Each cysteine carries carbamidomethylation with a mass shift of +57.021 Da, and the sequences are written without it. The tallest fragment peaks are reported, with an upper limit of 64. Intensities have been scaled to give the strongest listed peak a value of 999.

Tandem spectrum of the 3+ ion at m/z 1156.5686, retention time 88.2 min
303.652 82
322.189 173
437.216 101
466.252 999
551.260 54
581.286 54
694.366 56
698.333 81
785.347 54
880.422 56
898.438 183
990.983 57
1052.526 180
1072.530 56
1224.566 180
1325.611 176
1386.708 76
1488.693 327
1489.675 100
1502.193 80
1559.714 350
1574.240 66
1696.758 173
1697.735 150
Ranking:
- ALHDNFSIKEGLMTTIHAYTGDQMVLDGPHR	99%
Elemental formula: C151H235N43O47S2
Calculated monoisotopic mass: 3466.6762 Da
Precursor mass error: +2.2 ppm
Explained intensity: 83%
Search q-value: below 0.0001
Protein's organism: Streptococcus mutans
Order not shown by the fragments: A1-H3, K9-I16, G21-D22, Q23-V25, G28-R31
Annotated peaks:
ion	m/z
b3	322.189
b4	437.216
y4	466.252
b5	551.260
y5	581.286
y6	694.366
b6	698.333
b7	785.347
b8-H2O	880.422
b8	898.438
y9	1052.526
y11	1224.566
y12	1325.611
y13	1488.693
y14	1559.714
y15	1696.758

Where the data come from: The sample was sourced from Streptococcus mutans serotype C. Proteins were cut into peptides with trypsin. Spectra from Q Exactive HF.